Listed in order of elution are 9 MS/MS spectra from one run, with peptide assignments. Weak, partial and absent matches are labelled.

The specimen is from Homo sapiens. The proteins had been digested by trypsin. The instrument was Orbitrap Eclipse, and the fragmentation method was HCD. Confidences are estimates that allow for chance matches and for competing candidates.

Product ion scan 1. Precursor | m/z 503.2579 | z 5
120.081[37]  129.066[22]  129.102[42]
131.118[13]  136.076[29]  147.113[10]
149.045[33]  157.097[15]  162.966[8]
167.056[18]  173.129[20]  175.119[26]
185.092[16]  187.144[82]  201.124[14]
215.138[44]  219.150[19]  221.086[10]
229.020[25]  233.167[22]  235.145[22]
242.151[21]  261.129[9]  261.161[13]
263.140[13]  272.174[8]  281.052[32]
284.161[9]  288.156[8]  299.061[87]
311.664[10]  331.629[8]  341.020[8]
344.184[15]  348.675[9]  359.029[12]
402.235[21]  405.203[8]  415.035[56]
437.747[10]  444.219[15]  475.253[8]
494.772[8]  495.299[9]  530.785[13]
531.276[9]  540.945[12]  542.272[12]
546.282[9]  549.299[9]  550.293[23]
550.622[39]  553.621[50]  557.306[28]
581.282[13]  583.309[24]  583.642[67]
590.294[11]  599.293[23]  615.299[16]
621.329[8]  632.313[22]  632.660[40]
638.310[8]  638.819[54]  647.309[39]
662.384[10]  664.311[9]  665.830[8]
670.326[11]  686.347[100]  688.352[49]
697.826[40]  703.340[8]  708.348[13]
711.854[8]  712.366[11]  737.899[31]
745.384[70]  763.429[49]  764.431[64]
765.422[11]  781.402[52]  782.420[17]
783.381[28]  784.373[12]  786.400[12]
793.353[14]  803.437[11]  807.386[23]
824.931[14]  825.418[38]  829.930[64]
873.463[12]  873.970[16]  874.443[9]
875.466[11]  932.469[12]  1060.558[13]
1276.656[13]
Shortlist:
  AGGGRPSSPSPSVVSEKEKEELER, 99%
Marked peaks: 829.930 = y14++; 638.819 = y10++; 781.402 = y13++; 553.621 = y14+++; 688.352 = y11++; 737.899 = y12++; 175.119 = y1; 129.066 = b2; 873.970 = y15++ 13C; 1060.558 = y8; 530.785 = y8++; 1276.656 = y10; 786.400 = y6-NH3; 873.463 = y15++; 932.469 = y7; 803.437 = y6; 670.326 = b8; 546.282 = y4

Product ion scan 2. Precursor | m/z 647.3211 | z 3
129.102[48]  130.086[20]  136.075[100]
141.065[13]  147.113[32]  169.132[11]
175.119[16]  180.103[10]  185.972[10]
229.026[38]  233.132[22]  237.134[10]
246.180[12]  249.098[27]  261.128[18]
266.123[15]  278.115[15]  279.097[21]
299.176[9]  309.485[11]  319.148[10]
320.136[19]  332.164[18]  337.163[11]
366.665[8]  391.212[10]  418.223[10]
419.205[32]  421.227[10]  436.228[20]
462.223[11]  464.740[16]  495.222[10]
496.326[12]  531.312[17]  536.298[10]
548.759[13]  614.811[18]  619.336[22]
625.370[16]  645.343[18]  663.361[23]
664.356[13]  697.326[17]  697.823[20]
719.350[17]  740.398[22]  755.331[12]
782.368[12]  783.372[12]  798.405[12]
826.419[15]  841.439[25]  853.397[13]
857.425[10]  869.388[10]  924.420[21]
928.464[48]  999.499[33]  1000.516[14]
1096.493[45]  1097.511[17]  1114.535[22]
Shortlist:
  QHAVINYDASTDEHLVK, 99%
Marked peaks: 136.075 = imm Y; 928.464 = y8; 129.102 = y1-H2O; 999.499 = y9; 147.113 = y1; 419.205 = b4-NH3; 249.098 = b2-NH3; 841.439 = y7; 663.361 = b6; 1114.535 = y10; 740.398 = y6; 279.097 = internal YD; 924.420 = b8-NH3; 436.228 = b4; 130.086 = y1-NH3; 320.136 = b3-NH3; 645.343 = b6-H2O; 531.312 = b5-H2O; 1097.511 = y10-NH3; 625.370 = y5; 464.740 = y8++; 278.115 = internal NY; 266.123 = b2; 826.419 = b7; 548.759 = y10-H2O++; 496.326 = y4; 246.180 = y2; 337.163 = b3; 462.223 = b8-H2O++; 319.148 = b3-H2O; 418.223 = b4-H2O; 495.222 = internal DEHL; 421.227 = y7++

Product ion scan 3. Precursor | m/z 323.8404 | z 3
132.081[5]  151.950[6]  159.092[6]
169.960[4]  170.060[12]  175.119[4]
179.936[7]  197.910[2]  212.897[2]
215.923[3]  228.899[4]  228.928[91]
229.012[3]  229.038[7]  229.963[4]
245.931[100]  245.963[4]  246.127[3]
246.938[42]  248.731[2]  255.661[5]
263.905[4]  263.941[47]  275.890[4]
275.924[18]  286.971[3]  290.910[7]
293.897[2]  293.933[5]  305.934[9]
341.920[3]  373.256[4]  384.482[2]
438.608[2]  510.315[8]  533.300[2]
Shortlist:
  WC(cam)LHVVR, 90%
Marked peaks: 510.315 = y4; 159.092 = imm W; 255.661 = y4++; 175.119 = y1; 373.256 = y3

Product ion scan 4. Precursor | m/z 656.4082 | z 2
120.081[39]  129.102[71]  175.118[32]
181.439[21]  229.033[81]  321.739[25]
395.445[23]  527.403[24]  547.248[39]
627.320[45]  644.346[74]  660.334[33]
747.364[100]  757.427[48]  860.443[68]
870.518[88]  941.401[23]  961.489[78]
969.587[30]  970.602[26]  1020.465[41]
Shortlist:
  KTLVLIGAQGVGR, 90%
Marked peaks: 870.518 = y9; 644.346 = y7; 757.427 = y8; 627.320 = y7-NH3; 175.118 = y1; 969.587 = y10

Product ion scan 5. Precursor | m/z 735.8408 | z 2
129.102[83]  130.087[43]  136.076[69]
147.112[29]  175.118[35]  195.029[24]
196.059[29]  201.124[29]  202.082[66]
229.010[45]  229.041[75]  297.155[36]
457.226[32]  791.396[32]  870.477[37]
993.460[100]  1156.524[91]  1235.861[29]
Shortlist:
  NSLYSDC(cam)IIEEK, 90%
Marked peaks: 993.460 = y8; 1156.524 = y9; 129.102 = y1-H2O; 136.076 = imm Y; 202.082 = b2; 130.087 = y1-NH3; 297.155 = b3-H2O; 791.396 = y6; 201.124 = internal SL; 147.112 = y1

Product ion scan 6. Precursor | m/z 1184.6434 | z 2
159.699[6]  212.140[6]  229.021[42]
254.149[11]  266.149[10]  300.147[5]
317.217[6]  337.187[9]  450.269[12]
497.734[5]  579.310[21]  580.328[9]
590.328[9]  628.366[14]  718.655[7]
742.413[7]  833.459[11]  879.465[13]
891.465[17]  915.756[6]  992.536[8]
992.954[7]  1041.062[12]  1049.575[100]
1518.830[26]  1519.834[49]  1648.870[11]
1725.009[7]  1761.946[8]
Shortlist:
  GTLPPAALEPQTTVIHNPVDGIK, 90%
Marked peaks: 1518.830 = y14; 579.310 = internal PPAALE; 628.366 = y6; 879.465 = y8; 450.269 = internal PPAAL; 254.149 = b3-H2O; 266.149 = internal PPA; 590.328 = b7-H2O; 337.187 = internal PPAA; 992.536 = y9; 742.413 = y7; 317.217 = y3

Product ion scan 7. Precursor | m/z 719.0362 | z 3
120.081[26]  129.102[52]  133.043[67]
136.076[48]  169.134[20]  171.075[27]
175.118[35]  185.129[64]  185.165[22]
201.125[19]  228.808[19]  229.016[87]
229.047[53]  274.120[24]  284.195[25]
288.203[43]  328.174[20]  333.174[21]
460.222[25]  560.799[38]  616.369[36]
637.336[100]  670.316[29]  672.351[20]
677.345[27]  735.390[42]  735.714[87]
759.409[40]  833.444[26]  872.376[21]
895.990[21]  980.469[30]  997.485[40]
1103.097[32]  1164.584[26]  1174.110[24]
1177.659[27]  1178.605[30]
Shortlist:
  LAVIQYNLDQSC(cam)LPHDIR, 90%
Marked peaks: 637.336 = y5; 133.043 = imm C(cam); 185.129 = b2; 136.076 = imm Y; 288.203 = y2; 997.485 = y8; 175.118 = y1; 980.469 = y8-NH3; 677.345 = y11++; 284.195 = b3

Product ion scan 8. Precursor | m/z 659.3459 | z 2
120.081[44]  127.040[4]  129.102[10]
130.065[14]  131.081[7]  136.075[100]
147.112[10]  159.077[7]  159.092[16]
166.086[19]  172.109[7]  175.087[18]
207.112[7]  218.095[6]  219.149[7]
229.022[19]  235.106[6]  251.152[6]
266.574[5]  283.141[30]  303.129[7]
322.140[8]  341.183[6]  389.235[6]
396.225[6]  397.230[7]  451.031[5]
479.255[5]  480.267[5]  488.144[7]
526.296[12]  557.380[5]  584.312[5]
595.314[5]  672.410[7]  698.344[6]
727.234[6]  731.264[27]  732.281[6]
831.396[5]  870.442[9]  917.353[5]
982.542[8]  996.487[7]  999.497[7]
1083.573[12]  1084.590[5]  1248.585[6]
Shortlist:
  YATYFDVAVLR, 90%
Marked peaks: 136.075 = imm Y; 120.081 = imm F; 1083.573 = y9; 982.542 = y8; 207.112 = a2; 672.410 = y6; 235.106 = b2; 557.380 = y5

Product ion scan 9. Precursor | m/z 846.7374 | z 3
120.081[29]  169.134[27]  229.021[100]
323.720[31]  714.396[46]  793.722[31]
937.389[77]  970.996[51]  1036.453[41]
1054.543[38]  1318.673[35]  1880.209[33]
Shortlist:
  LRPISM(ox)PVEYNWVGDYEDPNK, 60%
  anything else, 40%
Marked peaks: 937.389 = y8; 714.396 = b6; 1036.453 = y9